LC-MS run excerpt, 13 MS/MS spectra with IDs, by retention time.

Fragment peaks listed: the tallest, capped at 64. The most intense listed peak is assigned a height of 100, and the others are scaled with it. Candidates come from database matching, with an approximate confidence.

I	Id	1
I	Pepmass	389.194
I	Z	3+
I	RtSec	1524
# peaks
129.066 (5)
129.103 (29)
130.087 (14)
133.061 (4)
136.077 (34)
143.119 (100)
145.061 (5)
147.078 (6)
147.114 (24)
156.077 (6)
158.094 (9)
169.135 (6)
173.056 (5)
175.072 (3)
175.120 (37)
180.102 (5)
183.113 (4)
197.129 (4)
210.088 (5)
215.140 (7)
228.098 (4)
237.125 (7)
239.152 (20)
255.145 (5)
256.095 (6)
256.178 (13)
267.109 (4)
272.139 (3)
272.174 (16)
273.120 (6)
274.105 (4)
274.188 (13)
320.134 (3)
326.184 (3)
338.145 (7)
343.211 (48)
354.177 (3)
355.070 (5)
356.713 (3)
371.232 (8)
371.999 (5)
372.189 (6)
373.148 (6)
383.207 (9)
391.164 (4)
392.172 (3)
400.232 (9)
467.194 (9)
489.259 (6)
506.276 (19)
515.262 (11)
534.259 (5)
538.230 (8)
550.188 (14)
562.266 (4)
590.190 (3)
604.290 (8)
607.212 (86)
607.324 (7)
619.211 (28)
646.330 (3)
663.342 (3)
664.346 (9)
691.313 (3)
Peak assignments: 175.120 (y1 +R) | 272.174 (y2 +P) | 400.232 (y3 +Q) | 515.262 (y4 +D) | 338.145 (b3 +AEH) | 467.194 (b4 +E) | 538.230 (b5 +A) | 158.094 (y1-17) | 255.145 (y2-17) | 383.207 (y3-17) | 320.134 (b3-18)
Peptide call: AEHEALDQPR
Probability correct: 99%
Molecular formula: C48H76N16O18
Theoretical neutral mass: 1164.5523 Da
Matched intensity: 16%

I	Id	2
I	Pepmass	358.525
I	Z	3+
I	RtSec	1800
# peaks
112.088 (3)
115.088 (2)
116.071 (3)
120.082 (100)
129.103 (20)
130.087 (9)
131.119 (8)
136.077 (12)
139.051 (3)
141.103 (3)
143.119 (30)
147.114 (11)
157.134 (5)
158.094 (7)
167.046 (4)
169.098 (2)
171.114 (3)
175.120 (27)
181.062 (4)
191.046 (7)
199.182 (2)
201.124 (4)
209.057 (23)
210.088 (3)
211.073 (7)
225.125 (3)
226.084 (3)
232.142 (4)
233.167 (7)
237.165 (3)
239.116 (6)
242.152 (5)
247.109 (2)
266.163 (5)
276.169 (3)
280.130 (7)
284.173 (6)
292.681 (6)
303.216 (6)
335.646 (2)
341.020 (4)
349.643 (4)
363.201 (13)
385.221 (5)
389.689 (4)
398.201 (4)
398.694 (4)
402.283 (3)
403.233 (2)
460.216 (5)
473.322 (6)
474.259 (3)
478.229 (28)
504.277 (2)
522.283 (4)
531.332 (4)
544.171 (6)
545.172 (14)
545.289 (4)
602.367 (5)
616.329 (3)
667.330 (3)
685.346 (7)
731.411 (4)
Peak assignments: 175.120 (y1 +R) | 303.216 (y2 +K) | 402.283 (y3 +V) | 473.322 (y4 +A) | 237.165 (y4^2) | 602.367 (y5 +E) | 731.411 (y6 +E) | 158.094 (y1-17) | 292.681 (y5-18^2) | 226.084 (b2-18) | 112.088 (imm R-17)
Peptide call: ENVEEAVKR
Probability correct: 90%
Molecular formula: C44H76N14O17
Theoretical neutral mass: 1072.5513 Da
Matched intensity: 14%

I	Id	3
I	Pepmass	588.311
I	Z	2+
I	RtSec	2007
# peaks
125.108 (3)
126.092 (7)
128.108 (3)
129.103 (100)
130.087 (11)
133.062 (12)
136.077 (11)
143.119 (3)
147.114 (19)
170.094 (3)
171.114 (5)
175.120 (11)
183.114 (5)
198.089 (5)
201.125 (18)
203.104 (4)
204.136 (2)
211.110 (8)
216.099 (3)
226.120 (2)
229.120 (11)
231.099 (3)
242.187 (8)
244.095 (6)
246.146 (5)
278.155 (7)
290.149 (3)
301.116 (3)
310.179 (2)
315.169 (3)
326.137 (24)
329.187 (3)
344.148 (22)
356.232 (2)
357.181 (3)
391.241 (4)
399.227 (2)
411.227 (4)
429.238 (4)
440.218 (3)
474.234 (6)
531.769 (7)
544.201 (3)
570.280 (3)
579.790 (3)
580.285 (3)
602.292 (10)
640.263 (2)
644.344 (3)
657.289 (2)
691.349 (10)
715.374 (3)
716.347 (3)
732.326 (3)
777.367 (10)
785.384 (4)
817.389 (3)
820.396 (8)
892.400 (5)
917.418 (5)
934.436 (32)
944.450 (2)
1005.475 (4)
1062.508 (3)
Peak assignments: 147.114 (y1 +K) | 278.155 (y2 +M) | 391.241 (y3 +L) | 691.349 (y6 +GNE) | 820.396 (y7 +E) | 934.436 (y8 +N) | 531.769 (y9^2 +K) | 242.187 (b2 +LK) | 356.232 (b3 +N) | 785.384 (b7) | 129.103 (y1-18) | 130.087 (y1-17) | 917.418 (y8-17) | 301.116 (internal NEG) | 357.181 (internal NEL)
Peptide call: LKNEGNELMK
Probability correct: 99%
Molecular formula: C49H86N14O17S
Theoretical neutral mass: 1174.6016 Da
Matched intensity: 45%
Probably mixed in: TENDAGIPSDR/2 at m/z 587.77, with 175.120 (y1) | 231.099 (b2) | 290.149 (y2) | 474.234 (y4) | 644.344 (y6) | 715.374 (y7) | 944.450 (y9)

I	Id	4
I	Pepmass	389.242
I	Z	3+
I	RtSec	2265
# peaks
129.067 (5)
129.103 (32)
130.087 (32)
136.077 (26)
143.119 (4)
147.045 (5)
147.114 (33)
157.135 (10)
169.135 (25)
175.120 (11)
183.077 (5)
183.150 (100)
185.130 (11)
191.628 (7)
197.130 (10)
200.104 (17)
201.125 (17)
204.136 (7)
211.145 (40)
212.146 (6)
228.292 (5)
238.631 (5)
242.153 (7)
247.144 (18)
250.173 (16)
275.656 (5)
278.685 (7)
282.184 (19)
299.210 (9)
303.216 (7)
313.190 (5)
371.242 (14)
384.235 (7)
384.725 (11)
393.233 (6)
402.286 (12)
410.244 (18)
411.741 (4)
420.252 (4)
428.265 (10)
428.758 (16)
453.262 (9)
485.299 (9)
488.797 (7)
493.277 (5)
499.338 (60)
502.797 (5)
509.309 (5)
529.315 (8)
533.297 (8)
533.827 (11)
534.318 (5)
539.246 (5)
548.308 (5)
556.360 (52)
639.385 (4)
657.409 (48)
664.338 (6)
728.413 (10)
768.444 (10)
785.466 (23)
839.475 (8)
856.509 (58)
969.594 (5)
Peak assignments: 147.114 (y1 +K) | 303.216 (y2 +R) | 402.286 (y3 +V) | 499.338 (y4 +P) | 250.173 (y4^2) | 556.360 (y5 +G) | 278.685 (y5^2) | 657.409 (y6 +T) | 785.466 (y7 +Q) | 393.233 (y7^2) | 856.509 (y8 +A) | 428.758 (y8^2) | 969.594 (y9 +I) | 485.299 (y9^2) | 533.827 (y10^2 +P) | 197.130 (b2 +VP) | 509.309 (b5 +IAQ) | 129.103 (y1-18) | 130.087 (y1-17) | 768.444 (y7-17) | 384.235 (y7-18^2) | 384.725 (y7-17^2) | 839.475 (y8-17) | 169.135 (a2) | 157.135 (internal IA-28) | 183.150 (internal PI-28) | 185.130 (internal IA) | 200.104 (internal AQ) | 211.145 (internal PI) | 282.184 (internal PIA) | 313.190 (internal IAQ) | 410.244 (internal PIAQ)
Peptide call: VPIAQTGPVRK
Probability correct: 99%
Molecular formula: C52H92N16O14
Theoretical neutral mass: 1164.6979 Da
Matched intensity: 74%

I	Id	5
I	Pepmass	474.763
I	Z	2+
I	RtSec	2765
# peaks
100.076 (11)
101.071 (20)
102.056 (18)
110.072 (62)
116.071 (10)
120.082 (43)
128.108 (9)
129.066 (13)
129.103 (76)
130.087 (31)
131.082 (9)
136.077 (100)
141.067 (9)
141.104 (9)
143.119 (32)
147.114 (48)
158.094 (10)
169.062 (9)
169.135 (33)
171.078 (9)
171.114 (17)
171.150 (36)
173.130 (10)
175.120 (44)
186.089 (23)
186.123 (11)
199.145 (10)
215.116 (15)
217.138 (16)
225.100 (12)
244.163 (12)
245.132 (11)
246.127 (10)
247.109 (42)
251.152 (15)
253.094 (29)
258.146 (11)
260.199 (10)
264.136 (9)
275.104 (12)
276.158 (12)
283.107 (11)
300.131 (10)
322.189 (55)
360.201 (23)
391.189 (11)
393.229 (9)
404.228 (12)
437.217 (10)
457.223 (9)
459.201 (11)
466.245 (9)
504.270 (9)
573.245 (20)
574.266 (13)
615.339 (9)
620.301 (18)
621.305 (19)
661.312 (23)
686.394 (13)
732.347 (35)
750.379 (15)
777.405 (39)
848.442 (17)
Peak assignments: 147.114 (y1 +K) | 276.158 (y2 +E) | 391.189 (y3 +D) | 504.270 (y4 +I) | 750.379 (y6 +M(ox)V) | 199.145 (b2 +VV) | 129.103 (y1-18) | 130.087 (y1-17) | 258.146 (y2-18) | 171.150 (a2) | 466.245 (parent-17^2) | 102.056 (imm E)
Peptide call: VVM(ox)VIDEK
Probability correct: 90%
Molecular formula: C41H73N9O14S
Theoretical neutral mass: 947.4998 Da
Matched intensity: 22%

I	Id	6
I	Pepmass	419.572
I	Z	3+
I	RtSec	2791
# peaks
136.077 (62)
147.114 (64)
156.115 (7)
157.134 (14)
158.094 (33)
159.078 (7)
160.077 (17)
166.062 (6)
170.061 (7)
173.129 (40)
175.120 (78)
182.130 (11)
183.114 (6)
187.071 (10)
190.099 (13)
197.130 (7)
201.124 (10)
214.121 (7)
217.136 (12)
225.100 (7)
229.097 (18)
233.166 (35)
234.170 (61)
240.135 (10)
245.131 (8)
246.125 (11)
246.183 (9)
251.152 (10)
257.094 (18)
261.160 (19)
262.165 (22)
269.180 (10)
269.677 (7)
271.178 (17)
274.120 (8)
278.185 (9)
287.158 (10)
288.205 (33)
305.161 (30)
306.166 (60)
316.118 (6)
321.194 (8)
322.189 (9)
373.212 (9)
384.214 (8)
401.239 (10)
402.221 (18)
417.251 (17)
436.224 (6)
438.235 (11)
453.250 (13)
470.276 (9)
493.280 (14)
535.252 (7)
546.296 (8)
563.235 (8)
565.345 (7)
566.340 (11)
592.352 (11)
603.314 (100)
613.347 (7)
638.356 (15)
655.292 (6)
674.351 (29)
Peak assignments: 175.120 (y1 +R) | 288.205 (y2 +I) | 417.251 (y3 +E) | 546.296 (y4 +E) | 603.314 (y5 +G) | 674.351 (y6 +A) | 470.276 (b4) | 158.094 (y1-17) | 271.178 (y2-17) | 240.135 (b2-17) | 453.250 (b4-17) | 565.345 (b5-18) | 316.118 (internal GEE)
Peptide call: QKVNIAGEEIR
Probability correct: 99%
Molecular formula: C53H93N17O18
Theoretical neutral mass: 1255.6884 Da
Matched intensity: 31%

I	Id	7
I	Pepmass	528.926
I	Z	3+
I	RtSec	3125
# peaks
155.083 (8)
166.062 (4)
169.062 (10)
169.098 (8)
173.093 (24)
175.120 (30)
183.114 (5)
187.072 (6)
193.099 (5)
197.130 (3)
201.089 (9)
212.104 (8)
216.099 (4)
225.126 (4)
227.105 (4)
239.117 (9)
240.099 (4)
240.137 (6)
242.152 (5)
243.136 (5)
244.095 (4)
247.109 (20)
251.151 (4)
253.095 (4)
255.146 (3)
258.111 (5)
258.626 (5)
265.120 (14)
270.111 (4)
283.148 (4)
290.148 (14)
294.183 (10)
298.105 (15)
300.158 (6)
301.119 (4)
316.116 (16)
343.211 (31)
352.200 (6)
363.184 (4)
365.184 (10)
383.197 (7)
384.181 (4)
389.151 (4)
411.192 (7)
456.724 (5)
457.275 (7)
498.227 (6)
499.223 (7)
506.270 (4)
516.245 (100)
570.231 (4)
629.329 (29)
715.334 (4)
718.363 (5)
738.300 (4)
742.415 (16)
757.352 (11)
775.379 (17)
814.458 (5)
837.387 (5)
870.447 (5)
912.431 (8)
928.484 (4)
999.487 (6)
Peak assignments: 294.183 (y2 +FK) | 757.352 (y6) | 870.447 (y7 +L) | 201.089 (b2 +AE) | 715.334 (b6) | 999.487 (b9 +LGN) | 173.093 (a2)
Peptide call: AEQEKELGNEYFK
Probability correct: 90%
Molecular formula: C70H105N17O25
Theoretical neutral mass: 1583.7468 Da
Matched intensity: 11%
Probably mixed in: EGELLPEDR/2 at m/z 529.26, with 175.120 (y1) | 187.072 (b2) | 290.148 (y2) | 316.116 (b3) | 516.245 (y4) | 629.329 (y5) | 742.415 (y6) | 928.484 (y8)

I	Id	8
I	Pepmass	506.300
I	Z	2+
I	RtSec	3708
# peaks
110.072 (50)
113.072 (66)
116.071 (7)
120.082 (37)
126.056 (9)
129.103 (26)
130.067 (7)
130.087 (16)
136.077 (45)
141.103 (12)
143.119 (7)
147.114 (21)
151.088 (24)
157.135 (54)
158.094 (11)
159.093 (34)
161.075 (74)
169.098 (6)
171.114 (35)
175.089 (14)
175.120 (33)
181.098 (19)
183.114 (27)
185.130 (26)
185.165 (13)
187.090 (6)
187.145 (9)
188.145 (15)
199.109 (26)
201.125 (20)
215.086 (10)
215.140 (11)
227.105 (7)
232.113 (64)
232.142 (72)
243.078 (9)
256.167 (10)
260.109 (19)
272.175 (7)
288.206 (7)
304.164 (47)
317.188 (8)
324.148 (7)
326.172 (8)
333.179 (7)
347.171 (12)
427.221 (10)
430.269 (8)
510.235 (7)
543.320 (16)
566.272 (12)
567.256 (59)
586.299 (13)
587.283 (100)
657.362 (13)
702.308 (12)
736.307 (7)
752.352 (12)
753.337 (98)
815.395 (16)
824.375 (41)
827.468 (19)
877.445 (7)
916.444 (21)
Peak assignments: 147.114 (y1 +K) | 333.179 (y3 +DA) | 543.320 (y5 +PI) | 657.362 (y6 +N) | 827.468 (y8 +AV) | 185.130 (b2 +AI) | 256.167 (b3 +A) | 129.103 (y1-18) | 130.087 (y1-17) | 201.125 (y2-17) | 157.135 (a2)
Peptide call: AIAVNPIDAK
Probability correct: 90%
Molecular formula: C45H78N12O14
Theoretical neutral mass: 1010.5760 Da
Matched intensity: 15%

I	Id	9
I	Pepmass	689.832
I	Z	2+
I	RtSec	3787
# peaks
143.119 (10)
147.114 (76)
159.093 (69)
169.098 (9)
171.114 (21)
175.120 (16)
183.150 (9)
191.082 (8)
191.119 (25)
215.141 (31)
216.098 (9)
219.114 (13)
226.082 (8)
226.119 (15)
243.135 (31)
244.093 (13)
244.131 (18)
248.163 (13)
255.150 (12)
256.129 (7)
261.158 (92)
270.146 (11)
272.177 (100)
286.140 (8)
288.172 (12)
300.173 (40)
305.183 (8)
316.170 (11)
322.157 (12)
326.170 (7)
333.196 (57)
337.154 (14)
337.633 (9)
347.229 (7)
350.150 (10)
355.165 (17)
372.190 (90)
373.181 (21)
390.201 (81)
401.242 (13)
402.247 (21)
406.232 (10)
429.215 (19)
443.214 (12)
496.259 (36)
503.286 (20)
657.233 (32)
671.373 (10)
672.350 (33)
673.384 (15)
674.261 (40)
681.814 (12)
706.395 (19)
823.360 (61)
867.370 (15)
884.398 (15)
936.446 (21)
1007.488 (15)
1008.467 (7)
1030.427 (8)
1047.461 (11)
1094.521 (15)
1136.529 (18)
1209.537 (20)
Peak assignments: 175.120 (y1 +R) | 823.360 (y7) | 936.446 (y8 +I) | 1007.488 (y9 +A) | 1136.529 (y10 +E) | 243.135 (b2 +LE) | 443.214 (b4 +EA) | 215.141 (a2)
Peptide call: LEEAIGMQMNSR
Probability correct: 90%
Molecular formula: C55H95N17O20S2
Theoretical neutral mass: 1377.6381 Da
Matched intensity: 13%

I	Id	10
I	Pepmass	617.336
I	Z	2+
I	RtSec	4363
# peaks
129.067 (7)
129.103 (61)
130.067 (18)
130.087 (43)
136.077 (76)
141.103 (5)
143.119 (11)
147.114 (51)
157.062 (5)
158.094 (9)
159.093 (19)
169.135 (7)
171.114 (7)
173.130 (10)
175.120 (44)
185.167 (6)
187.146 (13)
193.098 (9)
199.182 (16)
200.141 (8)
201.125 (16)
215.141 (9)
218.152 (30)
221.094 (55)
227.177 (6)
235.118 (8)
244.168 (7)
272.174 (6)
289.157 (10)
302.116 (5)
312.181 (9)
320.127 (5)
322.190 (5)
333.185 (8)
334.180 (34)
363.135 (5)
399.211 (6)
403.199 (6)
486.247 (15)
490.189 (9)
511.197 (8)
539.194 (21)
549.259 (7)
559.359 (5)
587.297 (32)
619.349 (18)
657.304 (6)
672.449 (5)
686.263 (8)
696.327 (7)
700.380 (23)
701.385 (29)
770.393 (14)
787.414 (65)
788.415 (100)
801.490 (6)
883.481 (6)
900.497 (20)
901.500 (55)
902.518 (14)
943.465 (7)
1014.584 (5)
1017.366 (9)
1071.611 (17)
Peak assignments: 175.120 (y1 +R) | 312.181 (y2 +H) | 399.211 (y3 +S) | 486.247 (y4 +S) | 587.297 (y5 +T) | 700.380 (y6 +L) | 787.414 (y7 +S) | 900.497 (y8 +L) | 221.094 (b2 +YG) | 334.180 (b3 +L) | 158.094 (y1-17) | 770.393 (y7-17) | 193.098 (a2) | 136.077 (imm Y)
Peptide call: YGLLSLTSSHR
Probability correct: 99%
Molecular formula: C54H88N16O17
Theoretical neutral mass: 1232.6513 Da
Matched intensity: 35%

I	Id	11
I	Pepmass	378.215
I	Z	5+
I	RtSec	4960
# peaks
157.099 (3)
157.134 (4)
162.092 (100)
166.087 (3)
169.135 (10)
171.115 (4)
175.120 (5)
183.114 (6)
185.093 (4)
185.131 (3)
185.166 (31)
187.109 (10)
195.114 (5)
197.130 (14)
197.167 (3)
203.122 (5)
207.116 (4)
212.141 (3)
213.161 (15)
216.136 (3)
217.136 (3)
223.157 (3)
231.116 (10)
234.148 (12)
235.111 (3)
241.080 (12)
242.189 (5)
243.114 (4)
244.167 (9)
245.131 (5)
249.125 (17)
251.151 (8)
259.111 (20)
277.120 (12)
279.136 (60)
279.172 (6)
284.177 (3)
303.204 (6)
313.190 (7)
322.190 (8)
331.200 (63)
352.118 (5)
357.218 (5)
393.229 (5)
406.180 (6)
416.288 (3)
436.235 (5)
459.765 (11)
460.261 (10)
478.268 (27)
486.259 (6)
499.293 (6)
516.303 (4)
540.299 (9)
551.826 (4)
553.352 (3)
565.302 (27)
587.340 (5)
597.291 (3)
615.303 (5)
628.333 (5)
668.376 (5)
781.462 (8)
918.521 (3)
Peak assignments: 303.204 (y3 +GVK) | 416.288 (y4 +L) | 553.352 (y5 +H) | 668.376 (y6 +D) | 781.462 (y7 +L) | 918.521 (y8 +H) | 459.765 (y8^2) | 516.303 (y9^2 +L) | 551.826 (y10^2 +A) | 587.340 (y11^2 +A) | 242.189 (b2 +KL) | 357.218 (b3 +D) | 486.259 (b4 +E) | 615.303 (b5 +E) | 597.291 (b5-18)
Peptide call: KLDEEVAALHLDHLGVK
Probability correct: 90%
Molecular formula: C84H139N23O26
Theoretical neutral mass: 1886.0262 Da
Matched intensity: 11%

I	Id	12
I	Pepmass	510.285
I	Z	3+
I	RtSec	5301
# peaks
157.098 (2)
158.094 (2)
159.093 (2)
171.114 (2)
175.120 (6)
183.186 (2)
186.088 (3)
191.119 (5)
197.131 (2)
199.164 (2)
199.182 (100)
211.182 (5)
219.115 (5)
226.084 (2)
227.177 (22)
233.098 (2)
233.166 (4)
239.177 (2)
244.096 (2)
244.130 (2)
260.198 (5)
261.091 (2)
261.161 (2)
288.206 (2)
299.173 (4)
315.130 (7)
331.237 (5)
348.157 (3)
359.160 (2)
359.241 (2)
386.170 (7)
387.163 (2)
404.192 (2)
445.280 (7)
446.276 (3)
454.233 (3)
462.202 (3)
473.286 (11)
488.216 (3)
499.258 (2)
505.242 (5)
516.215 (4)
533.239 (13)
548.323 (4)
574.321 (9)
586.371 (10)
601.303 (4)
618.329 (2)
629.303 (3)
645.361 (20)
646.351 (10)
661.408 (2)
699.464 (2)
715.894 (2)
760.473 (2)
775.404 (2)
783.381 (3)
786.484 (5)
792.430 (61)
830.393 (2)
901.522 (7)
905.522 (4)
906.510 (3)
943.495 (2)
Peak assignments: 175.120 (y1 +R) | 288.206 (y2 +L) | 359.241 (y3 +A) | 473.286 (y4 +N) | 586.371 (y5 +I) | 699.464 (y6 +I) | 786.484 (y7 +S) | 901.522 (y8 +D) | 157.098 (b2 +VG) | 830.393 (b8) | 158.094 (y1-17)
Peptide call: VGIDDKDSIINALR
Probability correct: 90%
Molecular formula: C65H113N19O23
Theoretical neutral mass: 1527.8257 Da
Matched intensity: 12%
Probably mixed in: LIFAENAIK/2 at m/z 509.80, with 227.177 (b2) | 260.198 (y2) | 331.237 (y3) | 445.280 (y4) | 574.321 (y5) | 645.361 (y6) | 792.430 (y7)

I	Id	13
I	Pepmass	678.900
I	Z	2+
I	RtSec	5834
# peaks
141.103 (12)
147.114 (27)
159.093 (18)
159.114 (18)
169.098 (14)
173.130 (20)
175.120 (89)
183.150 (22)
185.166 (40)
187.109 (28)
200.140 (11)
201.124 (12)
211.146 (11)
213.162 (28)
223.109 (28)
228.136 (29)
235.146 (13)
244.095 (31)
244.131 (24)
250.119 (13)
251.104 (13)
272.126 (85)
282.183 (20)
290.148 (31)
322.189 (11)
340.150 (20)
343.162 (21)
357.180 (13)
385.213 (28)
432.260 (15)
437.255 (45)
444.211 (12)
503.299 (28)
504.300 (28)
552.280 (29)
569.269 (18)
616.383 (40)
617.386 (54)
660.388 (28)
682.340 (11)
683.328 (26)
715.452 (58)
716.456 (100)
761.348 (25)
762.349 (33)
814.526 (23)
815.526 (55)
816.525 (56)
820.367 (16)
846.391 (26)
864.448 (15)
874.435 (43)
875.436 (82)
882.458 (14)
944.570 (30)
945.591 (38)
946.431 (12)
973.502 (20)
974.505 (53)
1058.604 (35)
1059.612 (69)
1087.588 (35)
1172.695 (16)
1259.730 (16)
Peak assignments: 175.120 (y1 +R) | 432.260 (y4 +SAV) | 503.299 (y5 +A) | 616.383 (y6 +I) | 715.452 (y7 +V) | 814.526 (y8 +V) | 187.109 (b2 +VS) | 169.098 (b2-18) | 282.183 (b3-18) | 159.114 (a2)
Peptide call: VSLNEVVIASAVR
Probability correct: 99%
Molecular formula: C59H105N17O19
Theoretical neutral mass: 1355.7773 Da
Matched intensity: 17%
Probably mixed in: DGVLVINIEDDR/2 at m/z 679.35, with 272.126 (b3) | 290.148 (y2) | 385.213 (b4) | 761.348 (y6) | 874.435 (y7) | 973.502 (y8)

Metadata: Material from Bombyx mori was analysed. Experimental condition: material: whole animal; time: egg, freshly laid (white); stage: egg. Proteins were subjected to digestion with trypsin. MS instrument: Orbitrap Exploris 480 | fragmentation: HCD.